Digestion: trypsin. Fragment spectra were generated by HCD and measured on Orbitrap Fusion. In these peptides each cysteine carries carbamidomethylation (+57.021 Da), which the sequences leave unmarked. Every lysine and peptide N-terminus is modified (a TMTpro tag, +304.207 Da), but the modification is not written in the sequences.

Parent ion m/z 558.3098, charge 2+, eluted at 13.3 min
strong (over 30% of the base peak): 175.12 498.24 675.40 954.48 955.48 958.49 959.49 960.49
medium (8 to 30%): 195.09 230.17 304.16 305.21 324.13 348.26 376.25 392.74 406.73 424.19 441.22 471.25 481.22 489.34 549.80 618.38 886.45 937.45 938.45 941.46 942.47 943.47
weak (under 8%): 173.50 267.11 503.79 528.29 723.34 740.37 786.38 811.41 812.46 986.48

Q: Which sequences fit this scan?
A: ALEGHER (99%)

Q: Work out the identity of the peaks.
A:
175.12  y1
304.16  y2
441.22  y3
498.24  y4
740.37  y6
376.25  b1
489.34  b2
618.38  b3
675.40  b4
812.46  b5
406.73  b5^2+
471.25  b6^2+
424.19  y3-NH3
481.22  y4-NH3
723.34  y6-NH3
348.26  a1
549.80  precursor-NH3^2+
324.13  int. EGH
305.21  whole tag

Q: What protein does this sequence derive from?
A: E3 ubiquitin-protein ligase synoviolin (Syvn1, A6HZC0), residues 512 to 518.

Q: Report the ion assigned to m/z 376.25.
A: The ion observed at m/z 376.25 is b1. It represents the first residue (A), charge 1+.